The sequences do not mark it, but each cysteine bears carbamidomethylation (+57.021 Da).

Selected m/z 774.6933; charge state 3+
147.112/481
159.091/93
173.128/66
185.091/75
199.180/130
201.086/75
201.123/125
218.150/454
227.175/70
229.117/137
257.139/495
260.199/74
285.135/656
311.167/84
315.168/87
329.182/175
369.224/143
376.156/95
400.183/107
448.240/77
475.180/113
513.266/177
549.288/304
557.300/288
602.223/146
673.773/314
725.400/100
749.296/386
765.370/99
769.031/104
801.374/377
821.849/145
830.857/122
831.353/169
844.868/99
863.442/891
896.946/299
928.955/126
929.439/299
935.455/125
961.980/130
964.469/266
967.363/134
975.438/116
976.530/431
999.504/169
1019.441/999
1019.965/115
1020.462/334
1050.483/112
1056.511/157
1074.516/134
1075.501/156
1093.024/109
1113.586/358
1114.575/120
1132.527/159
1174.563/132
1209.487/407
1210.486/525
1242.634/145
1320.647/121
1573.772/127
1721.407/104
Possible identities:
#1 HFDSDFMSLEHISNITTEAK, very strong, 99%
PTMs: none; Theoretical neutral mass: 2321.0634 Da; Precursor error: -2.3 ppm; Matched intensity: 55%; Bond coverage: 13 of 19; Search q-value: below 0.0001; Protein match: Aspartate aminotransferase (B9G79_11495, A0A1Z3N9M2); Residues whose order the peaks leave open: H1-F2, D3-D5, M7-S8, S13-N14, T17-E18
Interpreted peaks: y8 (863.442); b2 (285.135); b10 iso1 (1210.486); a2 (257.139); y1 (147.112); y2 (218.150); y9 (976.530); b10 (1209.487); b6 (749.296); y10 (1113.586); b11²⁺ (673.773); y5 (549.288); y10²⁺ (557.300); y3-H2O (329.182); b14²⁺ iso1 (831.353); b5 (602.223); b14-H2O²⁺ (821.849); y11 (1242.634); b8 (967.363); y14 (1573.772); y2-NH3 (201.123); b14²⁺ (830.857); b8-H2O²⁺ (475.180); internal-ISN (315.168); y4 (448.240); internal-EA (201.086)

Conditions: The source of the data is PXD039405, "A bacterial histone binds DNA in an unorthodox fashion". Sample conditions: organism: Bdellovibrio bacteriovorus; material: cells; extract: whole cell extract; method: Q Exactive, HCD, 120 min gradient. enzyme=trypsin. How were the ions fragmented? By HCD.